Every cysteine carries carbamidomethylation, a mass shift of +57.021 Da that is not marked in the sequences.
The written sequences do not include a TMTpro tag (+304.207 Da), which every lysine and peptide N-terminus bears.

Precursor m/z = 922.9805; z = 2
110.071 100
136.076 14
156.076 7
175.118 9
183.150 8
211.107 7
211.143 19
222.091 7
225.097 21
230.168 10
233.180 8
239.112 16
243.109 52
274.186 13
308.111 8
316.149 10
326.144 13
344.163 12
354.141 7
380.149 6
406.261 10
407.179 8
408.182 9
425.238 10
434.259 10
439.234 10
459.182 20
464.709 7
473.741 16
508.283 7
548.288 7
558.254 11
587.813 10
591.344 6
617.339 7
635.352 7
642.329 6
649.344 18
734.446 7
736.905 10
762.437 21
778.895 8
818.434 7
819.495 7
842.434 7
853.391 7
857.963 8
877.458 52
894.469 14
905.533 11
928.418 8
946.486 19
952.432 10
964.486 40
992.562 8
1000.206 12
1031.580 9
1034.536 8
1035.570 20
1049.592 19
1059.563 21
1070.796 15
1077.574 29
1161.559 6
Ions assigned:
mz,ion
243.109,y2 +HS
344.163,y3 +T
459.182,y4 +D
558.254,y5 +V
434.259,b1 +E
649.344,b3 +TN
762.437,b4 +L
877.458,b5 +D
964.486,b6 +S
1077.574,b7 +L
225.097,y2-H2O
326.144,y3-H2O
946.486,b6-H2O
1059.563,b7-H2O
406.261,a1
183.150,internal LP-CO
211.143,internal LP
239.112,internal TH
316.149,internal LDS
354.141,internal DTH
425.238,internal PLVD
110.071,immonium H
Peptide: ETNLDSLPLVDTHS
P(correct): 99%
PTMs: only the fixed ones
Mass error: -1.3 ppm
Protein match: Vimentin (VIM, P08670)
Position in protein: 425-438
Precursor neutral mass: 1843.946 Da
Specificity: one end was not made by the enzyme
Order taken from the database: T2-N3, P8-L9, H13-S14

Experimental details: The sample originates from Homo sapiens. Sample conditions: run type: fraction series; material: spinal cord tissue; extract: high-pH reversed-phase peptide fraction; fraction: 54. Cleaved with trypsin. Instrument used: Orbitrap Astral. Fragmentation used: HCD.